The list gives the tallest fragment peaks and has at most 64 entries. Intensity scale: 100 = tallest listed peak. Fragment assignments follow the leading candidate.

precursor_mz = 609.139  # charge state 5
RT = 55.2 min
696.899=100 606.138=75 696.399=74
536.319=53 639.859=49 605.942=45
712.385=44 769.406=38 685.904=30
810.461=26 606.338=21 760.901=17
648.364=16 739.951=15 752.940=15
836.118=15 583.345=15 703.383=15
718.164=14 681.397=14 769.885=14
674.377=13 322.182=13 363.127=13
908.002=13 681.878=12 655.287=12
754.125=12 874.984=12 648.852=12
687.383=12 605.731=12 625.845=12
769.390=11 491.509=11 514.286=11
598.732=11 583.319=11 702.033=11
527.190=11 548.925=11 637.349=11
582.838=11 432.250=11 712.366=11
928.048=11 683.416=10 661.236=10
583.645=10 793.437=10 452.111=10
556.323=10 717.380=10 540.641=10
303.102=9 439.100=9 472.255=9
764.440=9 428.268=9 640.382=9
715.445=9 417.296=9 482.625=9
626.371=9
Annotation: 322.18 (y2+ +FR); 536.32 (y4+ +TL); 432.25 (y10+++); 712.39 (y11++ +E); 769.41 (y12++ +N); 303.10 (b2+ +[+42.0106]-ME); 527.19 (b4+ +HS); 655.29 (b5+ +K); 583.32 (b9++); 639.86 (b10++ +L); 696.40 (b11++ +L); 752.94 (b12++ +L); 793.44 (b19+++); 836.12 (b20+++ +K); 703.38 (y11-H2O++); 760.90 (y12-NH3++); 687.38 (b11-H2O++); 605.73 (precursor-NH3^5); 696.90 (b11++ M+1)
Plausible peptides:
#1 [+42.0106]-MEHSKQIRILLLNEMEKLEKTLFR: 99%
PTMs: acetylation on the N-terminus
Elemental formula: C135H229N37O38S2
Theoretical neutral mass: 3040.6566 Da
Share of listed intensity explained: 45%
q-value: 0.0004
From protein: Glycogen debranching enzyme (Agl, F8VPN4)
Protein's organism: Mus musculus
Measured neutral mass: 3040.659 Da
Residues the ladder does not order: M1-E2, H3-S4, Q6-I9, M15-E19, T21-L22, F23-R24

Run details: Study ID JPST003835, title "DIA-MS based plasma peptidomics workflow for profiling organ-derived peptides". Taxon: Mus musculus. Experimental condition: material: liver; extract: endogenous peptide extract. Was there a digestion step? No, the peptides were measured without protease treatment. For these measurements the instrument was timsTOF HT.